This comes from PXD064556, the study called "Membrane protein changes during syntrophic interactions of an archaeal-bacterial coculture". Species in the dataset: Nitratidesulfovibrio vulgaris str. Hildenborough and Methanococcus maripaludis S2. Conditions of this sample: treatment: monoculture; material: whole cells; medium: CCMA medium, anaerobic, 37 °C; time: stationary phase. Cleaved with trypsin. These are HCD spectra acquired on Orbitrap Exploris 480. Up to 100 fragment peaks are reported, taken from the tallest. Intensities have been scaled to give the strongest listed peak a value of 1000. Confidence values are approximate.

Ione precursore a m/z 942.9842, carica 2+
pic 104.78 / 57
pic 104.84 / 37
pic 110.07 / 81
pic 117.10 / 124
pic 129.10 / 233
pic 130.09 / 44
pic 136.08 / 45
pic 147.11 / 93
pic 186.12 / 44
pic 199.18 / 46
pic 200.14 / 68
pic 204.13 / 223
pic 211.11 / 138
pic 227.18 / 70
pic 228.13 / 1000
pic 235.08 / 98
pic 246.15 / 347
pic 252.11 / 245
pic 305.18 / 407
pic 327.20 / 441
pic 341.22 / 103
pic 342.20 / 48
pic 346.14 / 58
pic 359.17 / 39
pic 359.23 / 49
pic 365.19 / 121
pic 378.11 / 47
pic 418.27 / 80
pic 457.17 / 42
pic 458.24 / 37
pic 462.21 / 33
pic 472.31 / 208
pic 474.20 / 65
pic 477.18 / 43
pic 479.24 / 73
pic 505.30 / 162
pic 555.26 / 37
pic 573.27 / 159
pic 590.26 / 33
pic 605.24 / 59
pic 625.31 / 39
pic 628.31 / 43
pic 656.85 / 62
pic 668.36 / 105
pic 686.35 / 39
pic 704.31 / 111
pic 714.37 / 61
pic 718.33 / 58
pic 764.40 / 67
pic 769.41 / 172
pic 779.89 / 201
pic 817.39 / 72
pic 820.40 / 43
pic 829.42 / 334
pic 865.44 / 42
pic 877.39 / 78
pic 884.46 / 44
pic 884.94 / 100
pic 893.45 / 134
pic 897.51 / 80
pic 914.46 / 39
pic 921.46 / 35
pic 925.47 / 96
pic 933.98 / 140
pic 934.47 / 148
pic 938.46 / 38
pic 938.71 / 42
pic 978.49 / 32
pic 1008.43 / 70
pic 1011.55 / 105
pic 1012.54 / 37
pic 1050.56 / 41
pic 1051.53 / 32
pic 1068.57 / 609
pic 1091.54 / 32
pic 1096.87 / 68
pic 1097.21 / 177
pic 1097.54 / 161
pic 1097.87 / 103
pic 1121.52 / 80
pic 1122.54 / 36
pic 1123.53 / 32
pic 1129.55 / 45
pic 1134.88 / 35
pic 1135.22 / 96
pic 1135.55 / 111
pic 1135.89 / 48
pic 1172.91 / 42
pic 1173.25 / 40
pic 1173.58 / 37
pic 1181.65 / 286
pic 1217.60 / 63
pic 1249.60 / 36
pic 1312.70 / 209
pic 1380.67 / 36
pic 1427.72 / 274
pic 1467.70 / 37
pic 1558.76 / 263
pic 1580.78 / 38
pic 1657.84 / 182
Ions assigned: y1 147.11, y2 204.13, y3 305.18, y4 418.27, y5 505.30, y6 668.36, y7 769.41, y8 897.51, y9 1011.55, y10 1068.57, y11 1181.65, y12 1312.70, y12²⁺ 656.85, y13 1427.72, y13²⁺ 714.37, y14 1558.76, y14²⁺ 779.89, y15 1657.84, y15²⁺ 829.42, y16²⁺ 893.45, b2 228.13, b3 327.20, b4 458.24, b5 573.27, b6 704.31, b7 817.39, b11 1217.60, b12 1380.67, b13 1467.70, b14 1580.78, y1-H2O 129.10, y1-NH3 130.09, y2-H2O 186.12, y10-H2O 1050.56, y16-NH3²⁺ 884.94, b2-NH3 211.11, b5-H2O 555.26, a2 200.14, precursor-H2O²⁺ 933.98, precursor-NH3²⁺ 934.47, internal VMD 346.14, internal QVM 359.17, internal MDM 378.11, internal QVMD 474.20, internal VMDM 477.18, immonium Y 136.08
Proposed sequence: VQVMDMLGNKTYSITGK (prob. 0.99)
Elemental formula: C81H137N21O26S2
Calculated monoisotopic mass: 1883.9485 Da
Bonds covered: 16 of 16
Protein match: Nascent polypeptide-associated complex protein (nac, Q6M0I0)
Protein's organism: Methanococcus maripaludis